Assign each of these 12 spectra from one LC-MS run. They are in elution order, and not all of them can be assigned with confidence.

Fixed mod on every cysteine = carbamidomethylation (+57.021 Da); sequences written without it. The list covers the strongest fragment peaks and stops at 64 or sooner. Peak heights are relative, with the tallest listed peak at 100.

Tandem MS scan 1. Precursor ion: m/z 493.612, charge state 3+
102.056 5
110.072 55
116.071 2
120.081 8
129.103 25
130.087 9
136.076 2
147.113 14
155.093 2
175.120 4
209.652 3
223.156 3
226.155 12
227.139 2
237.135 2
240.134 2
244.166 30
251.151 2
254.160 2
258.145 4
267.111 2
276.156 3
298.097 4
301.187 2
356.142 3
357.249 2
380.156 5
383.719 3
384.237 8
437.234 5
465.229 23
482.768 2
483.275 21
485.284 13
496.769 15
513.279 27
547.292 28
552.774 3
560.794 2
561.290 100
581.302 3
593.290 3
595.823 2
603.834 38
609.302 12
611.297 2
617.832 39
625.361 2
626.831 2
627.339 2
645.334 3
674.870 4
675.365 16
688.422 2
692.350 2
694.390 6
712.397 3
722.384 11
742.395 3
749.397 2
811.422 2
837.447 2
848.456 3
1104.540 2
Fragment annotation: 147.113 (y1 +K) | 244.166 (y2 +P) | 357.249 (y3 +L) | 483.275 (y8 2+) | 384.237 (b3 +LNR) | 513.279 (b4 +E) | 383.719 (b6 2+ +PR) | 496.769 (b8 2+ +PE) | 561.290 (b9 2+ +E) | 617.832 (b10 2+ +L) | 129.103 (y1-H2O) | 130.087 (y1-NH3) | 226.155 (y2-H2O) | 227.139 (y2-NH3) | 1104.540 (b9-NH3) | 552.774 (b9-NH3 2+) | 485.284 (a4) | 254.160 (int(PR)) | 609.302 (int(PRPEE)) | 722.384 (int(PRPEEL)) | 102.056 (imm E)
Putative IDs:
  LNREPRPEELPK picked at isotope +1 (prob. 99%)

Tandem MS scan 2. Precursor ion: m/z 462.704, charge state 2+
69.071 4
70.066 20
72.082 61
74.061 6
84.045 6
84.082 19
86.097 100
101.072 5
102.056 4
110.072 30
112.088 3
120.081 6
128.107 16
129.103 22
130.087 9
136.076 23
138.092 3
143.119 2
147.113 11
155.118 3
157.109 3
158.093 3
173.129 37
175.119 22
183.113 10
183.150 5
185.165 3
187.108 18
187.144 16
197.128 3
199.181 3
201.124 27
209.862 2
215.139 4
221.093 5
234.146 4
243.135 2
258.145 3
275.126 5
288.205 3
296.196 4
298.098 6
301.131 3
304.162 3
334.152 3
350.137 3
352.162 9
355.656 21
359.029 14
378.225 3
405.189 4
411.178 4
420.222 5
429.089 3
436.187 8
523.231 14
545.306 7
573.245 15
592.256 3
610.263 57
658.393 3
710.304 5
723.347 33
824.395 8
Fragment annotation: 147.113 (y1 +K) | 436.187 (y3 +CE) | 573.245 (y4 +H) | 710.304 (y5 +H) | 355.656 (y5 2+) | 405.189 (y6 2+ +V) | 352.162 (b3 +DVH) | 129.103 (y1-H2O) | 130.087 (y1-NH3) | 258.145 (y2-H2O) | 334.152 (b3-H2O) | 187.108 (a2) | 72.082 (imm V) | 84.045 (imm E-H2O) | 84.082 (imm K-NH3) | 102.056 (imm E) | 110.072 (imm H)
Putative IDs:
  DVHHCEK (prob. 85%)

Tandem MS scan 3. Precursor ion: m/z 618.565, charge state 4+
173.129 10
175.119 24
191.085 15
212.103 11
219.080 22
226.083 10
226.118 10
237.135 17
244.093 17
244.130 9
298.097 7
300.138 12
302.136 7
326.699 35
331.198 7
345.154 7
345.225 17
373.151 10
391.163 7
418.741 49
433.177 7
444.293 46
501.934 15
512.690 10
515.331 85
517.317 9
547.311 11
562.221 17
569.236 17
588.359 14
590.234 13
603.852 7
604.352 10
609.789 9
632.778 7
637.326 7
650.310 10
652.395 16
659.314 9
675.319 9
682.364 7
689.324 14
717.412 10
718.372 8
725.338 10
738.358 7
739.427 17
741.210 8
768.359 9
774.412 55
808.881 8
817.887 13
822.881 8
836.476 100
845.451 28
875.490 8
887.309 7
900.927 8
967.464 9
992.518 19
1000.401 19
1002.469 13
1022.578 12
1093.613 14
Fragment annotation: 175.119 (y1 +R) | 345.225 (y3 +VA) | 444.293 (y4 +V) | 515.331 (y5 +A) | 652.395 (y6 +H) | 326.699 (y6 2+) | 739.427 (y7 +S) | 836.476 (y8 +P) | 418.741 (y8 2+) | 1022.578 (y10 +SV) | 1093.613 (y11 +A) | 547.311 (y11 2+) | 603.852 (y12 2+ +L) | 501.934 (y14 3+ +CH) | 637.326 (y17 3+ +YKD) | 718.372 (y19 3+ +DK) | 219.080 (b2 +MS) | 433.177 (b4 +VD) | 967.464 (b8) | 632.778 (b10 2+ +CH) | 689.324 (b11 2+ +L) | 768.359 (b13 2+ +AS) | 817.887 (b14 2+ +V) | 300.138 (b3-H2O) | 808.881 (b14-H2O 2+) | 900.927 (b16-H2O 2+) | 191.085 (a2) | 244.130 (int(DK)) | 298.097 (int(CH)) | 302.136 (int(SVD)) | 604.352 (y12 2+ 13C)
Putative IDs:
  MSVDKYKDCHLASVPSHAVVAR picked at isotope +1 (prob. 99%)

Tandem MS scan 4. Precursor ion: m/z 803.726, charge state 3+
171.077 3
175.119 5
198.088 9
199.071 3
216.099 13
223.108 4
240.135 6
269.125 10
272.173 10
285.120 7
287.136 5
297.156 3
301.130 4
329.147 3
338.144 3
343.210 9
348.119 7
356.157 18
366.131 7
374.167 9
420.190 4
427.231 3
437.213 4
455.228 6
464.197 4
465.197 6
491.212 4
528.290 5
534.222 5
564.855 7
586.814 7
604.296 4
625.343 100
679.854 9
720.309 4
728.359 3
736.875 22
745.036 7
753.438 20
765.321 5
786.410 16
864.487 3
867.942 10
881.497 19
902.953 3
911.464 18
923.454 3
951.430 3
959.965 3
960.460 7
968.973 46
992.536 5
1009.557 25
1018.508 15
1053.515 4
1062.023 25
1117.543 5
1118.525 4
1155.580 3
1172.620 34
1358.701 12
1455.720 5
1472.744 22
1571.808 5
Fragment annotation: 175.119 (y1 +R) | 272.173 (y2 +P) | 343.210 (y3 +A) | 528.290 (y5 +GQ) | 625.343 (y6 +P) | 753.438 (y7 +K) | 881.497 (y8 +Q) | 1009.557 (y9 +Q) | 1172.620 (y10 +Y) | 586.814 (y10 2+) | 1358.701 (y11 +W) | 679.854 (y11 2+) | 1472.744 (y12 +N) | 736.875 (y12 2+) | 1571.808 (y13 +V) | 786.410 (y13 2+) | 867.942 (y14 2+ +Y) | 911.464 (y15 2+ +S) | 968.973 (y16 2+ +S(+27.99)) | 1018.508 (y17 2+ +V) | 1062.023 (y18 2+ +S) | 287.136 (b3 +ASQ) | 374.167 (b4 +S) | 992.536 (y9-NH3) | 1455.720 (y12-NH3) | 728.359 (y12-NH3 2+) | 902.953 (y15-NH3 2+) | 959.965 (y16-H2O 2+) | 960.460 (y16-NH3 2+) | 1053.515 (y18-NH3 2+) | 1117.543 (y19-NH3 2+) | 269.125 (b3-H2O) | 356.157 (b4-H2O) | 455.228 (b5-H2O) | 198.088 (int(SQ-H2O)) | 216.099 (int(SQ)) | 297.156 (int(QAP)) | 301.130 (int(NW)) | 348.119 (int(S(+27.99)SY-H2O)) | 366.131 (int(S(+27.99)SY)) | 420.190 (int(YQQ)) | 464.197 (int(NWY)) | 465.197 (int(VS(+27.99)SY))
Putative IDs:
  ASQSVS(+27.99)SYVNWYQQKPGQAPR (prob. 85%)
  ASQSVSS(+27.99)YVNWYQQKPGQAPR (prob. 5%)
The doubt is over which residue is modified.

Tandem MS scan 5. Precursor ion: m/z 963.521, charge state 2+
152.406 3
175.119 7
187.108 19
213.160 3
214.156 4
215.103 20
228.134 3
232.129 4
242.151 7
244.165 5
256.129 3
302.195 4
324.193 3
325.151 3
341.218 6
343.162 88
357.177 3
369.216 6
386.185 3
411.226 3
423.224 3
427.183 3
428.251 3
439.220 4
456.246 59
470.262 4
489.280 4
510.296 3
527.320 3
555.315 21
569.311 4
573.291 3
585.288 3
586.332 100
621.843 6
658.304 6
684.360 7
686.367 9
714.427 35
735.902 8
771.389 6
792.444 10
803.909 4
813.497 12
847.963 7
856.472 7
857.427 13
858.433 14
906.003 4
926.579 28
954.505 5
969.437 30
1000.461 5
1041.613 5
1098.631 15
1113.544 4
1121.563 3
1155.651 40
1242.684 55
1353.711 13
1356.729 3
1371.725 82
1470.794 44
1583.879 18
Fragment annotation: 175.119 (y1 +R) | 489.280 (y5) | 586.332 (y6 +P) | 714.427 (y7 +K) | 813.497 (y8 +V) | 926.579 (y9 +L) | 1041.613 (y10 +D) | 1098.631 (y11 +G) | 1155.651 (y12 +G) | 1242.684 (y13 +S) | 621.843 (y13 2+) | 1371.725 (y14 +E) | 686.367 (y14 2+) | 1470.794 (y15 +V) | 735.902 (y15 2+) | 357.177 (b3 +EVQ) | 456.246 (b4 +V) | 555.315 (b5 +V) | 684.360 (b6 +E) | 771.389 (b7 +S) | 1000.461 (b10 +GGD) | 1113.544 (b11 +L) | 569.311 (y6-NH3) | 1353.711 (y14-H2O) | 439.220 (b4-NH3) | 428.251 (a4) | 527.320 (a5) | 213.160 (int(LV)) | 228.134 (int(VQ)) | 343.162 (int(GGDL))
Putative IDs:
  EVQVVESGGDLVKPGGSLR (prob. 75%)

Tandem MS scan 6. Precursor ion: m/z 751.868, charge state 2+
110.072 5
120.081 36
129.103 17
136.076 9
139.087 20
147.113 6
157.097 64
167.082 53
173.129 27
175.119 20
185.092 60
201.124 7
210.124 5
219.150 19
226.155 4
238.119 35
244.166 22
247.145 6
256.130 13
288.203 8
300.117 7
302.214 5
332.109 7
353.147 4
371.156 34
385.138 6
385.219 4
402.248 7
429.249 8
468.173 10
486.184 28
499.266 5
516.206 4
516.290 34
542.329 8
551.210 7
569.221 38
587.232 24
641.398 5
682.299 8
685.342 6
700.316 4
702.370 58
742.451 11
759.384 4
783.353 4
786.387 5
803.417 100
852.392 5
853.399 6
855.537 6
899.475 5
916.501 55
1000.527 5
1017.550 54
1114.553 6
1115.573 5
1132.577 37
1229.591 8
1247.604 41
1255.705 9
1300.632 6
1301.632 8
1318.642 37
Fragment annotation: 175.119 (y1 +R) | 288.203 (y2 +L) | 402.248 (y3 +N) | 516.290 (y4 +N) | 702.370 (y5 +W) | 803.417 (y6 +T) | 916.501 (y7 +L) | 1017.550 (y8 +T) | 1132.577 (y9 +D) | 1247.604 (y10 +D) | 1318.642 (y11 +A) | 185.092 (b2 +(+26.02)-AS) | 256.130 (b3 +A) | 371.156 (b4 +D) | 486.184 (b5 +D) | 587.232 (b6 +T) | 700.316 (b7 +L) | 385.219 (y3-NH3) | 499.266 (y4-NH3) | 685.342 (y5-NH3) | 786.387 (y6-NH3) | 899.475 (y7-NH3) | 1000.527 (y8-NH3) | 1229.591 (y10-H2O) | 1300.632 (y11-H2O) | 167.082 (b2-H2O) | 238.119 (b3-H2O) | 353.147 (b4-H2O) | 468.173 (b5-H2O) | 569.221 (b6-H2O) | 682.299 (b7-H2O) | 783.353 (b8-H2O) | 157.097 (a2) | 332.109 (int(DDT)) | 1301.632 (y11-H2O 13C)
Putative IDs:
  (+26.02)-ASADDTLTWNNLR (prob. 80%)

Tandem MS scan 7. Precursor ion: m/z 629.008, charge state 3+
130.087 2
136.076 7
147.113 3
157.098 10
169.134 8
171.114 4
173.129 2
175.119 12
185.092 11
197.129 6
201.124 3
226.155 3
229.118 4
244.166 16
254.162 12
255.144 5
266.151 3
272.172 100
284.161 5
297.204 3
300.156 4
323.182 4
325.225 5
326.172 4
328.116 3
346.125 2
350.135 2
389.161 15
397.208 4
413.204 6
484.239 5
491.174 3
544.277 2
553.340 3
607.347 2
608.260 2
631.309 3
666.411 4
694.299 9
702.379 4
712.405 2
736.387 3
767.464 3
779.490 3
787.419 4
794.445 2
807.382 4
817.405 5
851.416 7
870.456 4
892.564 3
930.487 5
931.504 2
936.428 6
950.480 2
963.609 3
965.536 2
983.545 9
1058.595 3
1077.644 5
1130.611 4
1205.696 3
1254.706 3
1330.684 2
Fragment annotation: 175.119 (y1 +R) | 272.172 (y2 +P) | 702.379 (y6) | 817.405 (y7 +D) | 930.487 (y8 +L) | 1058.595 (y9 +K) | 1254.706 (y11 +PV) | 185.092 (b2 +SP) | 284.161 (b3 +V) | 413.204 (b4 +E) | 484.239 (b5 +A) | 631.309 (b6 +F) | 254.162 (y2-H2O) | 255.144 (y2-NH3) | 266.151 (b3-H2O) | 157.098 (a2) | 169.134 (int(PV-CO)) | 197.129 (int(PV)) | 201.124 (int(VE-CO)) | 229.118 (int(VE)) | 300.156 (int(VEA)) | 325.225 (int(PVK)) | 326.172 (int(PVE)) | 397.208 (int(PVEA)) | 544.277 (int(PVEAF))
Putative IDs:
  SPVEAFPVKLDLTTDPR (prob. 99%)

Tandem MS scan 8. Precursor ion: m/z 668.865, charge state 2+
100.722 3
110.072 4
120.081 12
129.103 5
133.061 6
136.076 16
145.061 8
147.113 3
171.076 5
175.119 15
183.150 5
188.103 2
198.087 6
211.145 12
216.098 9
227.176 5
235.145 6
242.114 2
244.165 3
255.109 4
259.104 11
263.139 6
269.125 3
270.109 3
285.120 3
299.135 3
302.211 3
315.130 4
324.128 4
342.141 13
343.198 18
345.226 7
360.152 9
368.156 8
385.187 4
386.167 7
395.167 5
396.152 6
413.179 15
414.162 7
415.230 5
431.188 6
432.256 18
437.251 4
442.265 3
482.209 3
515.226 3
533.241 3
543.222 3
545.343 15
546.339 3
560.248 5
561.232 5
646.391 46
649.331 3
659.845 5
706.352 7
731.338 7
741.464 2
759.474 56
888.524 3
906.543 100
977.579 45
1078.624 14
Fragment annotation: 175.119 (y1 +R) | 345.226 (y3 +GL) | 432.256 (y4 +S) | 545.343 (y5 +I) | 646.391 (y6 +T) | 759.474 (y7 +L) | 906.543 (y8 +F) | 977.579 (y9 +A) | 1078.624 (y10 +T) | 145.061 (b2 +SG) | 259.104 (b3 +N) | 360.152 (b4 +T) | 431.188 (b5 +A) | 415.230 (y4-NH3) | 741.464 (y7-H2O) | 888.524 (y8-H2O) | 342.141 (b4-H2O) | 413.179 (b5-H2O) | 414.162 (b5-NH3) | 560.248 (b6-H2O) | 561.232 (b6-NH3) | 188.103 (int(NT-CO)) | 198.087 (int(NT-H2O)) | 216.098 (int(NT)) | 120.081 (imm F)
Putative IDs:
  SGNTAFLTISGLR (prob. 75%)

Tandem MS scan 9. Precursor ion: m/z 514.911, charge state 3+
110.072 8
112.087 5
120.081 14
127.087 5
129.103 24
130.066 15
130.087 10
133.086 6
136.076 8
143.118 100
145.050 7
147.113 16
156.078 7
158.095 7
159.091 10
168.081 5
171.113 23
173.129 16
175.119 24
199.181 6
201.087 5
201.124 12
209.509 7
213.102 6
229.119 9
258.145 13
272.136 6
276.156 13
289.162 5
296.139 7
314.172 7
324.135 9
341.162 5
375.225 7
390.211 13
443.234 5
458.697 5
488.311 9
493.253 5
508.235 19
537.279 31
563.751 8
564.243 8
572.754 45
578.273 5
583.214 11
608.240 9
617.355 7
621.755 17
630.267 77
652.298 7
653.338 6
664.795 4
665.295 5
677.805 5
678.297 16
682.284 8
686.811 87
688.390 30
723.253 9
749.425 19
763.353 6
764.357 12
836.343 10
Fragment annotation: -
Putative IDs: unassigned

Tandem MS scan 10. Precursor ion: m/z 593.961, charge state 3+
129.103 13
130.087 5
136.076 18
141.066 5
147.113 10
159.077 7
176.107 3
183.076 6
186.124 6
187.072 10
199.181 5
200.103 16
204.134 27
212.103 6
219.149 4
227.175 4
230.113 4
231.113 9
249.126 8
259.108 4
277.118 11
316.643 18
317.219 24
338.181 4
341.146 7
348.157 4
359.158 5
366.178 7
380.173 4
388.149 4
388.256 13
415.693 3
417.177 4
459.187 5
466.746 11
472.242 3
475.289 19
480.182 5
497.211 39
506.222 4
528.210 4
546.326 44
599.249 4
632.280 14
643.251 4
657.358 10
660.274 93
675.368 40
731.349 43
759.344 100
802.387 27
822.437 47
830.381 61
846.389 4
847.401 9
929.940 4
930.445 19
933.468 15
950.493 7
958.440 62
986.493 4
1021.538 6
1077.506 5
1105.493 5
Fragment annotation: 147.113 (y1 +K) | 204.134 (y2 +G) | 317.219 (y3 +L) | 388.256 (y4 +A) | 475.289 (y5 +S) | 546.326 (y6 +A) | 675.368 (y7 +E) | 822.437 (y8 +F) | 950.493 (y9 +Q) | 1021.538 (y10 +A) | 187.072 (b2 +EG) | 497.211 (b5 +GRD(-18.01)) | 660.274 (b6 +Y) | 759.344 (b7 +V) | 380.173 (b7 2+) | 830.381 (b8 +A) | 415.693 (b8 2+) | 958.440 (b9 +Q) | 129.103 (y1-H2O) | 130.087 (y1-NH3) | 186.124 (y2-H2O) | 657.358 (y7-H2O) | 933.468 (y9-NH3) | 466.746 (y9-H2O 2+) | 480.182 (b5-NH3) | 643.251 (b6-NH3) | 159.077 (a2) | 632.280 (a6) | 731.349 (a7) | 802.387 (a8) | 930.445 (a9) | 200.103 (int(AQ)) | 212.103 (int(ASA-H2O)) | 230.113 (int(ASA)) | 249.126 (int(FE-CO)) | 259.108 (int(FE-H2O)) | 277.118 (int(FE)) | 348.157 (int(FEA)) | 359.158 (int(EASA)) | 136.076 (imm Y)
Putative IDs:
  EGGRD(-18.01)YVAQFEASALGK (prob. 80%)
  E(-18.01)GGRDYVAQFEASALGK (prob. 5%)
The doubt is over which residue is modified.

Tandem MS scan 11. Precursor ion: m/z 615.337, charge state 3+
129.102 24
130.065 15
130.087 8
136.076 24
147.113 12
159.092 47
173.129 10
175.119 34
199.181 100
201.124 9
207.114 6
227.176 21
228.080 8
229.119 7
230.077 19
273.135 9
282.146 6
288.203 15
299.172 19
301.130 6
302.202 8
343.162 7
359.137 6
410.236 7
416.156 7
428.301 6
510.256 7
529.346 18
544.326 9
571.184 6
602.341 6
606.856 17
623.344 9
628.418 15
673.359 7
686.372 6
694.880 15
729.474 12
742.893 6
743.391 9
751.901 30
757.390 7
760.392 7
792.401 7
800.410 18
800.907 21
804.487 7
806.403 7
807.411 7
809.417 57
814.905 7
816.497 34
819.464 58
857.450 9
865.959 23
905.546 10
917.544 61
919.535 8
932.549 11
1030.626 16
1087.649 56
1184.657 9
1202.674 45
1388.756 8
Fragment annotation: 175.119 (y1 +R) | 288.203 (y2 +L) | 804.487 (y7) | 905.546 (y8 +T) | 1087.649 (y10 +S(-18.01)L) | 544.326 (y10 2+) | 1202.674 (y11 +D) | 1388.756 (y12 +W) | 694.880 (y12 2+) | 751.901 (y13 2+ +N) | 809.417 (y14 2+ +D) | 865.959 (y15 2+ +L) | 227.176 (b2 +LL) | 1184.657 (y11-H2O) | 686.372 (y12-NH3 2+) | 742.893 (y13-H2O 2+) | 743.391 (y13-NH3 2+) | 800.410 (y14-H2O 2+) | 800.907 (y14-NH3 2+) | 857.450 (y15-NH3 2+) | 199.181 (a2) | 173.129 (int(TV-CO)) | 201.124 (int(TV)) | 229.119 (int(LD)) | 230.077 (int(DN)) | 273.135 (int(NW-CO)) | 301.130 (int(NW)) | 343.162 (int(LDN)) | 416.156 (int(DNW)) | 159.092 (imm W)
Putative IDs:
  LLDNWDS(-18.01)LTSTVTKLR (prob. 85%)

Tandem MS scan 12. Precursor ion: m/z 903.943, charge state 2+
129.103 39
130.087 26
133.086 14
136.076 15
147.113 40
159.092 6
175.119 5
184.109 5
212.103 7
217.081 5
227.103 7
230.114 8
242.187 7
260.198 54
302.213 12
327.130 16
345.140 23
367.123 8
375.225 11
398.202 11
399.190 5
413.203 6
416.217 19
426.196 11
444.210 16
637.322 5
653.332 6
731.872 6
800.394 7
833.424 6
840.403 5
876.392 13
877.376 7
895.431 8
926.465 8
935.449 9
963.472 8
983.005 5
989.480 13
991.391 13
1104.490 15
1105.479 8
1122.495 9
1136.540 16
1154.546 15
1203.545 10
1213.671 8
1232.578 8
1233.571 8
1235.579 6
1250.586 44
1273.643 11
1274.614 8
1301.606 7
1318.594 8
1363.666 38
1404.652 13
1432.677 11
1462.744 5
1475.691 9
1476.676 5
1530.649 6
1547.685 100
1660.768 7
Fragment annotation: -
Putative IDs: none found

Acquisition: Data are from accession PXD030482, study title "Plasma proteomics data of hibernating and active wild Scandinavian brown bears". The sample is from Ursus arctos arctos. Sample conditions: material: blood plasma (EDTA); extract: 50K MWCO filter permeate. The digestion used trypsin. The instrument was Q Exactive HF, and the fragmentation method was HCD.